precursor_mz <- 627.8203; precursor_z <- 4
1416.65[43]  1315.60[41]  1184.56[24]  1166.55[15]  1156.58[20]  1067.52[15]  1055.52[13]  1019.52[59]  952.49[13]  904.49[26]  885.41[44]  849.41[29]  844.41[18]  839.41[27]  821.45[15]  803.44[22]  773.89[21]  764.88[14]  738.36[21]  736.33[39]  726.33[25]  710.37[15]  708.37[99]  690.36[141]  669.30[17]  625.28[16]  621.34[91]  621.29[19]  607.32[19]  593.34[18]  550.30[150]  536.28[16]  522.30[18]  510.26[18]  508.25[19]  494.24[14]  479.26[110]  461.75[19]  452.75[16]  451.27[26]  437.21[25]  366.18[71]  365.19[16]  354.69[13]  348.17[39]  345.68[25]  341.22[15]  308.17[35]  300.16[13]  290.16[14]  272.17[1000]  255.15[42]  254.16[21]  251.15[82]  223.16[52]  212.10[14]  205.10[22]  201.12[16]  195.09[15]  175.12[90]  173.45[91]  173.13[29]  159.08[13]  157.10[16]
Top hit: HLDIAASLTMEGLHGIIDAYDPR
Confidence in the match: high, 99%
Chemical formula: C110H174N30O35S
Calculated monoisotopic mass: 2507.2479 Da
Backbone bonds with an ion: 15 of 22
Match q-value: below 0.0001
Protein match: Histidine ammonia-lyase 1 (hutH1, Q8RFC2)
Location: 223-245
Precursor neutral mass: 2507.252 Da
Order not fixed by the main ion series: H1-L2, M10-L13, D18-D21
Marked peaks:
mz,ion
175.12,y1
272.17,y2
736.33,y6
849.41,y7
1019.52,y9
510.26,y9²⁺
1156.58,y10
844.41,y15²⁺
251.15,b2
366.18,b3
479.26,b4
550.30,b5
621.34,b6
708.37,b7
354.69,b7²⁺
821.45,b8
461.75,b9²⁺
773.89,b15²⁺
254.16,y2-H2O
255.15,y2-NH3
348.17,b3-H2O
690.36,b7-H2O
345.68,b7-H2O²⁺
803.44,b8-H2O
904.49,b9-H2O
452.75,b9-H2O²⁺
764.88,b15-H2O²⁺
223.16,a2
451.27,a4
522.30,a5
593.34,a6
159.08,AS internal
173.13,SL-CO internal
195.09,HG internal
201.12,SL internal
300.16,DIA internal
308.17,GLH internal
365.19,GLHG internal
437.21,EGLH internal

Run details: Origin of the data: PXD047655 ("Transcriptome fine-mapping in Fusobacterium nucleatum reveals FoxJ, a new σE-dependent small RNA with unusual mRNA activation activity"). In terms of species, the sample is from Fusobacterium nucleatum subsp. nucleatum ATCC 23726. Sample details: strain: ATCC 23726; material: cells; genome: NZ_CP028109.1. The digest was prepared with trypsin. Run on Orbitrap Fusion, fragmented with HCD.